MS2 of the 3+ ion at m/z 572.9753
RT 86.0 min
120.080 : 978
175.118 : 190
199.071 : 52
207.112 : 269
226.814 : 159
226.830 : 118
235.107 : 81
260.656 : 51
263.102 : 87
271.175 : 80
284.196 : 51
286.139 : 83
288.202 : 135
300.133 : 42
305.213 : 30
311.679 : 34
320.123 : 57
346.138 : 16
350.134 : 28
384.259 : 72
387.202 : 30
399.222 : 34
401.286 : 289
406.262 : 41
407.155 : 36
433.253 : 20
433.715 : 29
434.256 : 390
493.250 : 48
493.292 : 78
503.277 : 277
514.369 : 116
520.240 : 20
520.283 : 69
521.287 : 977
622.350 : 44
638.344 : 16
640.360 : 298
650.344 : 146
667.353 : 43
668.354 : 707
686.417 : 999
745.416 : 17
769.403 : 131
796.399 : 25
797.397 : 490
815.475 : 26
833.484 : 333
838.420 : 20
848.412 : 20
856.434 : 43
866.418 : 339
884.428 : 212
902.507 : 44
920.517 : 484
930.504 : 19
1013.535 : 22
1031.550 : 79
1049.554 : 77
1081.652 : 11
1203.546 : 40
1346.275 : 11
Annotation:
686.417 → y6
120.080 → immonium F
521.287 → b2
668.354 → b3
797.397 → b4
920.517 → y8
434.256 → b1
866.418 → b5-H2O
833.484 → y7
640.360 → a3
401.286 → y3
503.277 → b2-H2O
207.112 → internal-SF-CO
884.428 → b5
175.118 → y1
650.344 → b3-H2O
288.202 → y2
769.403 → a4
514.369 → y4
263.102 → internal-FD
286.139 → internal-DGL
235.107 → internal-SF
271.175 → y2-NH3
1031.550 → y9-H2O
493.292 → a2
1049.554 → y9
384.259 → y3-NH3
320.123 → internal-FDG
284.196 → internal-GLL
902.507 → y8-H2O
856.434 → a5
406.262 → a1
1203.546 → b8
407.155 → internal-SFDG
399.222 → internal-DGLL
305.213 → tag ion
350.134 → internal-SFD
815.475 → y7-H2O
Best match: [TMTpro]-ESFESFDGLLLR, 0.99
Elemental formula: C72[13C]7H122N16[15N]2O24
Monoisotopic mass: 1715.9055 Da
Protein: NADH dehydrogenase I chain G (nuoG, Q6MIR8)
Measured neutral mass: 1715.904 Da
Residues the ladder does not order: D7-G8

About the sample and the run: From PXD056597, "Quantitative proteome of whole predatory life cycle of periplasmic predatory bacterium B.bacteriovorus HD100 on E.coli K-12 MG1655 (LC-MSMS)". organism=Bdellovibrio bacteriovorus HD100. The sample: strain: HD100 and K-12 MG1655; material: cell pellet; genotype: wild type; medium: Ca/HEPES buffer. The peptides result from digestion with trypsin. Instrument used: Orbitrap Fusion Lumos.